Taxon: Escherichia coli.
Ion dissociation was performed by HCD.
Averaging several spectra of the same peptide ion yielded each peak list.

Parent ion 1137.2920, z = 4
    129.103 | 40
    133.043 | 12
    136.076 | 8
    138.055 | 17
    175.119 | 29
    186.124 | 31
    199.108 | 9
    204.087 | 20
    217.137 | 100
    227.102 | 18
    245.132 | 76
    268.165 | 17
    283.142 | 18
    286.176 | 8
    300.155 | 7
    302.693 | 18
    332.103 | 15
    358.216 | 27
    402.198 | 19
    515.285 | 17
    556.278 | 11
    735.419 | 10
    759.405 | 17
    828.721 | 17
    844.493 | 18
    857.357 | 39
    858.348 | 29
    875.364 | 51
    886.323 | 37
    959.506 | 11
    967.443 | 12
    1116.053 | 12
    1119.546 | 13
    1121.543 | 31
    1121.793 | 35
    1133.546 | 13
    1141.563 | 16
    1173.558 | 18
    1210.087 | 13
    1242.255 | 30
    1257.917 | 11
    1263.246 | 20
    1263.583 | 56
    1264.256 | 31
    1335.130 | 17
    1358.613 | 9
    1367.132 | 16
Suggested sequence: MILTDGKPEIDDDTGLVSYHDQQGNAM[+15.9949]QINRDDVSQIIER
Match confidence: toss-up
Explained peaks: 175.119 = y(1) +R | 844.493 = y(7) | 959.506 = y(8) +D | 1116.053 = y(19)++ | 1173.558 = y(20)++ +D | 1367.132 = y(23)++ +SYH | 1263.246 = y(33)+++ | 245.132 = b(2) +MI | 358.216 = b(3) +L | 759.405 = b(7) | 1141.563 = y(20)-CH4SO++ | 1335.130 = y(23)-CH4SO++ | 1358.613 = y(23)-NH3++ | 556.278 = b(5)-H2O | 217.137 = a(2) | 332.103 = internal DDT | 402.198 = internal TDGK | 136.076 = imm Y | 1263.583 = y(33)+++ M+1